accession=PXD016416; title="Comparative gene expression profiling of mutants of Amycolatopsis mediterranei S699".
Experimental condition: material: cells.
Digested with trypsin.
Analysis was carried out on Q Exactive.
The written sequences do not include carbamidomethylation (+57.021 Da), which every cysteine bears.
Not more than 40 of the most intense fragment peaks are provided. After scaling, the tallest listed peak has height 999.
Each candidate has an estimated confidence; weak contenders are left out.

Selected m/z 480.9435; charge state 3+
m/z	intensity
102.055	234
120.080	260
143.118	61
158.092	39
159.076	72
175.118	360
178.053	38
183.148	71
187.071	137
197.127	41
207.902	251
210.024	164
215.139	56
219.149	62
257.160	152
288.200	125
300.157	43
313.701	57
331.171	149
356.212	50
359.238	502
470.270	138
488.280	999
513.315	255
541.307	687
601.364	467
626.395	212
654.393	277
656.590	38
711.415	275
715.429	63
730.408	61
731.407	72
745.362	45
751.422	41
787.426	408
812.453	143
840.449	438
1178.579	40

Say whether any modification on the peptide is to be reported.
None.

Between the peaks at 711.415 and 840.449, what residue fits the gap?
With a residue mass of 129.043, glutamate (E) matches the gap of 129.034.

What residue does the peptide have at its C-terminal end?
That is arginine (R).

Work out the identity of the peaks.
| m/z | ion |
|---|---|
| 102.06 | E immonium |
| 158.09 | y1-NH3 |
| 159.08 | int. GE-CO |
| 175.12 | y1 |
| 187.07 | int. GE |
| 288.20 | y2 |
| 300.16 | int. IGE |
| 331.17 | b3 |
| 356.21 | b7 2+ |
| 359.24 | y3 |
| 470.27 | y4-H2O |
| 488.28 | y4 |
| 513.32 | a5 |
| 541.31 | b5 |
| 601.36 | y5 |
| 626.40 | a6 |
| 654.39 | b6 |
| 711.42 | b7 |
| 730.41 | y6 |
| 787.43 | y7 |
| 812.45 | a8 |
| 840.45 | b8 |

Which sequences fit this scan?
1. SSRPLIGEIEALR (99%)

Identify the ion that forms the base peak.
m/z 488.280, ion y4, the last 4 residues (EALR), charge 1+.

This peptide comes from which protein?
Glucose-6-phosphate isomerase (RAM_14265, A0A9R0NVF2), residues 64 to 76.

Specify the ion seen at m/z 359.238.
Peak m/z 359.238 -> y3: the last 3 residues (ALR), charge 1+.